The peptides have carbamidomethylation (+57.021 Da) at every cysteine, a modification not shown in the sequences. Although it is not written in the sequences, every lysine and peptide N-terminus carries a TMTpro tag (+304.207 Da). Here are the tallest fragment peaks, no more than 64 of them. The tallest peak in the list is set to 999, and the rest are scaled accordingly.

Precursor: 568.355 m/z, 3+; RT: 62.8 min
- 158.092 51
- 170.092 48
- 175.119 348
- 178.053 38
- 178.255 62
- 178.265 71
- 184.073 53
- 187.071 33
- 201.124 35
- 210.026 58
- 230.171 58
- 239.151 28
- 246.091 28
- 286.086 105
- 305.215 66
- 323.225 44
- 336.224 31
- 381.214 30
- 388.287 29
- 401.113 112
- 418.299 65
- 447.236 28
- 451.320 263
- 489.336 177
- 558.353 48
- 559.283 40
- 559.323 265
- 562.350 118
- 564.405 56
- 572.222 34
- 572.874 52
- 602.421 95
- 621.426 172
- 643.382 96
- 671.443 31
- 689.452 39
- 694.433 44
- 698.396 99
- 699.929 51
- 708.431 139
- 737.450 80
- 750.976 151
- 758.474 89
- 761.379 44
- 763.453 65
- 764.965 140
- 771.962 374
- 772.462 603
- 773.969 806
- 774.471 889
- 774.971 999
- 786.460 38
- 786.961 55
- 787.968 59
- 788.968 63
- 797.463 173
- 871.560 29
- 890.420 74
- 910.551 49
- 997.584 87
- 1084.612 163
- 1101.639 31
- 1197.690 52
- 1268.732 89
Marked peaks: y1-NH3 158.09 | y1 175.12 | whole tag 305.22 | b1 418.30 | b2 489.34 | y5 559.32 | prec-H2O 3+ 562.35 | b8 2+ 572.87 | b3 602.42 | y12 2+ 643.38 | b4-H2O 671.44 | b4 689.45 | y6-NH3 698.40 | b11 2+ 708.43 | b5-H2O 758.47 | y7-NH3 797.46 | b6-H2O 871.56 | y8-NH3 910.55 | y9-NH3 997.58 | y10-NH3 1084.61 | y10 1101.64 | y11-NH3 1197.69 | y12-NH3 1268.73
Suggested sequence: LAISSIVRPSSIR, 99%
PTMs: only the fixed ones; Formula: C69[13C]7H136N20[15N]2O21; Bond coverage: 7 of 12; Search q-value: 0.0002; Source protein: Phosphatidate cytidylyltransferase, mitochondrial (Tamm41, Q3TUH1); Residues: 291-303; Taxon: Mus musculus; Order not shown by the fragments: S5-R8, P9-S11

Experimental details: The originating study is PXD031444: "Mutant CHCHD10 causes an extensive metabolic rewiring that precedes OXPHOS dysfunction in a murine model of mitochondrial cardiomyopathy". Organism(s): Mus musculus. Sample details: material: heart. Protein digestion was performed with trypsin. Instrument: Orbitrap Fusion Lumos; fragmentation: HCD.